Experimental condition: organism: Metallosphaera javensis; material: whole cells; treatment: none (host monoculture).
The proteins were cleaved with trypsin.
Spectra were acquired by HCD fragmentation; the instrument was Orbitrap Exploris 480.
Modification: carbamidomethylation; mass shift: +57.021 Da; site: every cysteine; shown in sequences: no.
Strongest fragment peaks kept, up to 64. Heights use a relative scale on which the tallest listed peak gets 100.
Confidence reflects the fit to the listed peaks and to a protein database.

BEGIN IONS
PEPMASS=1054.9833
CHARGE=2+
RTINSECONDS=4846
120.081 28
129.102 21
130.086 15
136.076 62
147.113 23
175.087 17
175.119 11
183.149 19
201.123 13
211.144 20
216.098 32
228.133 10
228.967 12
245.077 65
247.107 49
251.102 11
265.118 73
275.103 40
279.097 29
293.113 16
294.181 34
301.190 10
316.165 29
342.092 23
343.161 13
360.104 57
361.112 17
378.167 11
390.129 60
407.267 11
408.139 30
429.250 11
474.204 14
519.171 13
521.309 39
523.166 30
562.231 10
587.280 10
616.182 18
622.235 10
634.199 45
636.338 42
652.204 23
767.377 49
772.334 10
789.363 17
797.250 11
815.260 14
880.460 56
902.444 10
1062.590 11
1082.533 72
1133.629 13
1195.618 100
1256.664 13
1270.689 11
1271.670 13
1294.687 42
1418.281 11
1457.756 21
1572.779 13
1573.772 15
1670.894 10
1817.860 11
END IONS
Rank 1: EYDEDYVLW[+15.9949]LMDNLFK (98%)
Mods: oxidation on W9; Elemental formula: C98H137N19O31S; Precursor error: +3.4 ppm; Order taken from the database: E1-Y2
Annotation: imm(F) 120.081, y1-H2O 129.102, y1-NH3 130.086, imm(Y) 136.076, y1 147.113, NL internal 228.133, DE internal 245.077, YD-CO internal 251.102, a2 265.118, b2-H2O 275.103, YD internal 279.097, b2 293.113, y2 294.181, LW[+15.9949] internal 316.165, DED-H2O internal 342.092, DNL internal 343.161, DED internal 360.104, DYV internal 378.167, b3-H2O 390.129, y3 407.267, b3 408.139, LW[+15.9949]L internal 429.250, LMDN internal 474.204, b4-H2O 519.171, y4 521.309, YDED internal 523.166, W[+15.9949]LMD internal 562.231, b5-H2O 634.199, y5 636.338, b5 652.204, y6 767.377, y7 880.460, y8 1082.533, y9 1195.618, y10 1294.687, y11 1457.756, y12 1572.779, y12 isotope 1573.772
Likely also present: SAGLPLLGDDLISQIGGTALHAGIINFLTER, 3+, precursor 1054.91. Ions: y1 175.119, b3 216.098, y9 1062.590, y10 1133.629, y11 1270.689